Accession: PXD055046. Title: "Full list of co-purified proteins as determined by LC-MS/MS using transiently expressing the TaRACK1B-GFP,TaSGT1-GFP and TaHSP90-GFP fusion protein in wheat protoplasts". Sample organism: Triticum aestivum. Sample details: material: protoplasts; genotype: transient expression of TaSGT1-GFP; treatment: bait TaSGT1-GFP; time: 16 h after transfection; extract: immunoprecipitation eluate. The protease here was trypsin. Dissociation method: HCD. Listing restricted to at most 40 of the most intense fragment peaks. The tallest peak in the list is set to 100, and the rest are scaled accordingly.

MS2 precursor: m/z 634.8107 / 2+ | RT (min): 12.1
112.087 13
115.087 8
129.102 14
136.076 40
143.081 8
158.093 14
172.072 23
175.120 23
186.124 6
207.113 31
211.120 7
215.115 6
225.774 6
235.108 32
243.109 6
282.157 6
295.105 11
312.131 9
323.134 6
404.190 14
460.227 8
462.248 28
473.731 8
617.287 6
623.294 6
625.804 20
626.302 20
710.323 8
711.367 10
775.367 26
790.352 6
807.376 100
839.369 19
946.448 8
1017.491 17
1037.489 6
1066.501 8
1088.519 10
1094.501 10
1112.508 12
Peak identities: 112.087 is immonium R-NH3, 115.087 is int(AA-CO), 136.076 is immonium Y, 143.081 is int(AA), 158.093 is y1-NH3, 172.072 is int(GGG), 175.120 is y1, 207.113 is a2, 215.115 is y2-NH3, 235.108 is b2, 404.190 is y9^2, 460.227 is y6, 462.248 is b4, 473.731 is y10-NH3^2, 623.294 is y7, 625.804 is prec-H2O^2, 626.302 is prec-NH3^2, 710.323 is y8, 790.352 is y9-NH3, 807.376 is y9, 946.448 is y10-NH3, 1017.491 is y11-NH3, 1037.489 is b11, 1088.519 is y12-NH3, 1094.501 is b12
Interpretation: YAARPSYGGGGGR
Confidence in the match: 99%
Mods: none | Chemical formula: C54H81N19O17 | Calculated mass: 1267.6058 Da | Bonds covered: 7 of 12 | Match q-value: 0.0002 | Measured neutral mass: 1267.607 Da | Order not shown by the fragments: Y1-A2, A3-R4